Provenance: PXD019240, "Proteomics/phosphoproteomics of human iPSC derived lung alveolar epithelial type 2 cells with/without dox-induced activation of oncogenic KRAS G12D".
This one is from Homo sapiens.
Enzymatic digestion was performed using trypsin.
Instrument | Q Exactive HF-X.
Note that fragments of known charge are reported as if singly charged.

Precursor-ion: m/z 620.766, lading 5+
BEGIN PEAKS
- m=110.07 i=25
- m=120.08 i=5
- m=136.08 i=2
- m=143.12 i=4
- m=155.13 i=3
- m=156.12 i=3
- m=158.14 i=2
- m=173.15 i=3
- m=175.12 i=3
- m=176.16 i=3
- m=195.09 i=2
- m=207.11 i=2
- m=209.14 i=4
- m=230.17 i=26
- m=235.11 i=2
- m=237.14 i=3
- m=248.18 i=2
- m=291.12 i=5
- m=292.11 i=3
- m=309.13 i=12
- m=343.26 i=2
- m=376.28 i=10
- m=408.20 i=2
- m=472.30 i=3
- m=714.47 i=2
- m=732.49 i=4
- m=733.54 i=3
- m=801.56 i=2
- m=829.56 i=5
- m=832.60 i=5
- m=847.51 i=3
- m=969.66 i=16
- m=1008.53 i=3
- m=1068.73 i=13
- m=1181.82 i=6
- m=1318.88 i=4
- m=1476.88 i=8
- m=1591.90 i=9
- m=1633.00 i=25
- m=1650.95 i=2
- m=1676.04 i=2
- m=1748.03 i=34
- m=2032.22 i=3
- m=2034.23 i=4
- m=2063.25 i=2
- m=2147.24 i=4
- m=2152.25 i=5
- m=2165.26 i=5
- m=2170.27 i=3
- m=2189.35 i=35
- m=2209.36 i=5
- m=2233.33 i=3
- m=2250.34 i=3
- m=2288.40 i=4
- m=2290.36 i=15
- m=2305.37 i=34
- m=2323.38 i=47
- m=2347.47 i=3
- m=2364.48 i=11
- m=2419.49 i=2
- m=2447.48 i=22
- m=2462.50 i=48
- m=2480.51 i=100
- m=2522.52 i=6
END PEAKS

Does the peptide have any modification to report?
Yes, the peptide is modified: a TMT 6/10/11-plex tag on K11, a TMT 6/10/11-plex tag on K21 and a TMT 6/10/11-plex tag on K22.

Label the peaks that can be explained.
376.28 [y1] | 733.54 [y2] | 832.60 [y3] | 969.66 [y4] | 1068.73 [y5] | 1181.82 [y6] | 1318.88 [y7] | 2189.35 [y13] | 2288.40 [y14] | 2522.52 [y16] | 309.13 [b3] | 408.20 [b4] | 1008.53 [b10] | 291.12 [b3-18] | 292.11 [b3-17] | 110.07 [Imm-H] | 120.08 [Imm-F] | 230.17 [intact tag]

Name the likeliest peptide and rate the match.
NGHVGISFVPK(tmt)ETGEHLVHVK(tmt)K(tmt) (99%)

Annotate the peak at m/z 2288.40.
m/z 2288.40, ion y14, the last 14 residues (VPKETGEHLVHVKK), charge 1+.

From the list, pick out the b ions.
b3, b4 and b10.

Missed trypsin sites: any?
Missed cleavages: 2; C-terminal to K11 and K21.